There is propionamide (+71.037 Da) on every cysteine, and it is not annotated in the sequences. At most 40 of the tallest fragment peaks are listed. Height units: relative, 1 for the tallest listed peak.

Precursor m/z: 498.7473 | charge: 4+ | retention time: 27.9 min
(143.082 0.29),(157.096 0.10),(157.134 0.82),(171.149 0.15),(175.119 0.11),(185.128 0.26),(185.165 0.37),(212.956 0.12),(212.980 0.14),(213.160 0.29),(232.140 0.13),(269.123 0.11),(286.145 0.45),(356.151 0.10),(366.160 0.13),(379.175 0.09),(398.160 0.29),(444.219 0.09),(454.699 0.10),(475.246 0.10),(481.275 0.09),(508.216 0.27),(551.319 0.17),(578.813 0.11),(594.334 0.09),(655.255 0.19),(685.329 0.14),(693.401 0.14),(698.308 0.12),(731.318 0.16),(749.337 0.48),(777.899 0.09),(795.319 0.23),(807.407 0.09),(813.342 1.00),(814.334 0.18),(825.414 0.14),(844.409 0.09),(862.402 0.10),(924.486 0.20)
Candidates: {"AASGSPARPATVLGTM[Oxidation]EM[Oxidation]GR": "90%"}
Precursor mass error: +1.8 ppm
Matched intensity: 29%
Cleavages seen: 6 of 19
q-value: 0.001
Protein match: Aldo-keto reductase family 7 member A2 (AKR7A2, A0AAA9S338)
Protein positions: 149-168
Precursor neutral mass: 1990.960 Da
Residues whose order the peaks leave open: S3-T15
Fragment ions: b2 = 143.082; y1 = 175.119; y2 = 232.140; b4-H2O = 269.123; b5-H2O = 356.151; y3 = 379.175; y7-H2O++ = 398.160; y4-CH4SO = 444.219; y8-H2O++ = 454.699; b11-H2O++ = 475.246; y4 = 508.216; PARPAT internal = 594.334; y5 = 655.255; y7-H2O = 795.319; b17++ = 807.407; y16-H2O++ = 844.409

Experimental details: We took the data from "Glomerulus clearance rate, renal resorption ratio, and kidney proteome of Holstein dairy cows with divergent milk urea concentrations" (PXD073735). The sample derives from Bos taurus. Recorded for this sample: strain: German Holstein; material: kidney cortex and medulla; medium: total mixed ration, 15% crude protein. Peptides were generated by digestion with trypsin. Data were collected on Q Exactive HF.